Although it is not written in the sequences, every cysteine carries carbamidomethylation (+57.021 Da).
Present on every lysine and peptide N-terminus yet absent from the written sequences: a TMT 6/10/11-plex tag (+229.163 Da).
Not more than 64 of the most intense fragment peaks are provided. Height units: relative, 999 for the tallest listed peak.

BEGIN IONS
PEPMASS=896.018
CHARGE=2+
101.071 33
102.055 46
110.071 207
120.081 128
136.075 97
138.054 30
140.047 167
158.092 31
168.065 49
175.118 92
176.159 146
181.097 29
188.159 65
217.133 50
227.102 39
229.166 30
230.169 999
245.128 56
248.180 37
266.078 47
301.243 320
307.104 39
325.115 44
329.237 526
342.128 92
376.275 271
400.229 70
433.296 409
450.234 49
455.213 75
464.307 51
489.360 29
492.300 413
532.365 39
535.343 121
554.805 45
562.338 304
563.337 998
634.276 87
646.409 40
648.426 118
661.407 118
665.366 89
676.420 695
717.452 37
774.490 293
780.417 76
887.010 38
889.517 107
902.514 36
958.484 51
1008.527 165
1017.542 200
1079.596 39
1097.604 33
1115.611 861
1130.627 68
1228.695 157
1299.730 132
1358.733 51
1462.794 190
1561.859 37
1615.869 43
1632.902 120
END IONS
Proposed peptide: VYALPEDLVEGK - high, 99%
PTMs: only the fixed ones; Formula: C77[13C]8H137N15[15N]2O24; Explained intensity: 77%; Bonds covered: 10 of 11; Neutral mass: 1790.021 Da
Peak assignments:
230.169: whole tag
563.337: b3
1115.611: y8
676.420: b4
329.237: b1
492.300: b2
433.296: y2
301.243: a1
562.338: y3
774.490: y5
376.275: y1
1017.542: b7
1462.794: y11
1228.695: y9
1299.730: y10
535.343: a3
661.407: y4
648.426: a4
889.517: y6
136.075: imm. Y
342.128: int PED
455.213: int LPED
1130.627: b8
1358.733: b10
464.307: a2
102.055: imm. E
227.102: int PE
887.010: parent-H2O^2
902.514: b6
1097.604: y8-H2O

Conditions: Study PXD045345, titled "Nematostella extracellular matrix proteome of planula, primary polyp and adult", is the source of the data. Sampled organism(s): Nematostella vectensis. Recorded for this sample: material: decellularized mesoglea (extracellular matrix). The peptides result from digestion with trypsin. These spectra were measured on Q Exactive.